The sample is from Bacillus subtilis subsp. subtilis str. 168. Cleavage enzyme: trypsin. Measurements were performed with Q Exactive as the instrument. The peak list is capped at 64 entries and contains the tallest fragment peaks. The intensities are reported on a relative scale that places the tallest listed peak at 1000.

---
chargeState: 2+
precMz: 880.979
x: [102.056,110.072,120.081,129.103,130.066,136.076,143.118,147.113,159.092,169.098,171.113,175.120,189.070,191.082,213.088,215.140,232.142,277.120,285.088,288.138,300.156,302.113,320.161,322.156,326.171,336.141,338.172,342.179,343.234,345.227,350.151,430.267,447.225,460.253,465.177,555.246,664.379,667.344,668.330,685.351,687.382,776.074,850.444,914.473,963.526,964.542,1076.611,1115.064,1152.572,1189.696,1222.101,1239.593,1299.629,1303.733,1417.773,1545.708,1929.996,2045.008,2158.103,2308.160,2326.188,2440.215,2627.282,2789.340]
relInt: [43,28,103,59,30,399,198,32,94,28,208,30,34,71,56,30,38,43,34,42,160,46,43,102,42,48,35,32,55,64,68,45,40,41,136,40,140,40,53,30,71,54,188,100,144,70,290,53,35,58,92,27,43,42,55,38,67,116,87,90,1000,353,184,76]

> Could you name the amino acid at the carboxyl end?
Arginine, symbol R.

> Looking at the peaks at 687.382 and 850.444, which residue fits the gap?
The peaks are 163.062 apart, matching tyrosine (Y) with residue mass 163.063.

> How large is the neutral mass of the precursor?
Evaluating 2 × (m/z − 1.00728) gives 1759.943 Da.

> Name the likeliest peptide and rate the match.
ETINNLLLYNIDLGR
How sure: confident

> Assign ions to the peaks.
102.06 → a1
136.08 → Y immonium
175.12 → y1
213.09 → b2-H2O
232.14 → y2
326.17 → b3-H2O
342.18 → internal INN
345.23 → y3
460.25 → y4
555.25 → b5-NH3
667.34 → b6-H2O
668.33 → b6-NH3
685.35 → b6
687.38 → y6
850.44 → y7
963.53 → y8
1076.61 → y9
1189.70 → y10
1303.73 → y11
1417.77 → y12

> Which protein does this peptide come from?
Ribosomal protein L11 methyltransferase (prmA, P54460), residues 83 to 97.

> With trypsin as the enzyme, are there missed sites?
No missed sites.

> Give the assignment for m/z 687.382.
You are looking at y6 at m/z 687.382, which corresponds to the last 6 residues (NIDLGR), charge 1+.

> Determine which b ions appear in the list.
b6.